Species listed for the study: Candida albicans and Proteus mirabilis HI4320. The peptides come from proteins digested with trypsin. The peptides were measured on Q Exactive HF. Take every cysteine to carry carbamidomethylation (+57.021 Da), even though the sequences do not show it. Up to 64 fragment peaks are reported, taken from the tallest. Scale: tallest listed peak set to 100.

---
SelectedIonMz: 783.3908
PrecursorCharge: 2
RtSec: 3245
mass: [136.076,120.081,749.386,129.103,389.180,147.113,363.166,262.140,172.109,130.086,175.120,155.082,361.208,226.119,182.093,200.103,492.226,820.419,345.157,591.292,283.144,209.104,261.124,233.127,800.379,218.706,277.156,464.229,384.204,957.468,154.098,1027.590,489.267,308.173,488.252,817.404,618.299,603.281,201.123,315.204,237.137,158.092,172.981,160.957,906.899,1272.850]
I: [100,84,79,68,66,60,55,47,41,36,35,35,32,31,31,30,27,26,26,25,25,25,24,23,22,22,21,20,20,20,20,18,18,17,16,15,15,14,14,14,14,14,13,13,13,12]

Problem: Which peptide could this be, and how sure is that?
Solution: QAYFVHAPYQVDK
Confidence: confident, 99%

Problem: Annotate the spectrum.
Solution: {"immonium F": 120.08, "y1-18": 129.10, "y1-17": 130.09, "immonium Y": 136.08, "y1": 147.11, "a2": 172.11, "b2-18": 182.09, "b2": 200.10, "internal HA": 209.10, "internal PY-28": 233.13, "internal VH": 237.14, "internal PY": 261.12, "y2": 262.14, "internal VHA": 308.17, "b3-18": 345.16, "y3": 361.21, "b3": 363.17, "internal FVH": 384.20, "internal PYQ": 389.18, "internal PYQV": 488.25, "y4": 489.27, "b4-18": 492.23, "b5-18": 591.29, "internal PYQVD": 603.28, "y6": 749.39, "b7-17": 800.38, "b7": 817.40, "y7": 820.42}

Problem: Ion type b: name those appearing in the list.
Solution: b2, b3 and b7.

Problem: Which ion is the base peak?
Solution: m/z 136.076 is immonium Y: the immonium ion of tyrosine.